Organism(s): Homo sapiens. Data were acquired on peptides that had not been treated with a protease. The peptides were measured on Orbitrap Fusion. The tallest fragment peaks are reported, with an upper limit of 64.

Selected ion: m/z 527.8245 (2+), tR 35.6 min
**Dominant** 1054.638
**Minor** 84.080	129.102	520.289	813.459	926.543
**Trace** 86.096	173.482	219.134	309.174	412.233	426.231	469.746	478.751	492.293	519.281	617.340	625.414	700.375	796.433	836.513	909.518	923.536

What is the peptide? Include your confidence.
KLIRNPNSL, near certain

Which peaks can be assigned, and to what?
1054.638 → precursor+
813.459 → y7+
84.080 → imm. K-NH3
926.543 → y8+
86.096 → imm. L/I
700.375 → y6+
219.134 → y2+
836.513 → b7+
909.518 → y8-NH3+
796.433 → y7-NH3+
625.414 → b5+
923.536 → b8+

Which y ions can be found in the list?
y2, y6, y7 and y8.

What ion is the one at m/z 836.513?
The peak at m/z 836.513 is b7+: the first 7 residues (KLIRNPN), charge 1+.

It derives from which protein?
Ephrin type-A receptor 4 (EPHA4, P54764), residues 880 to 888.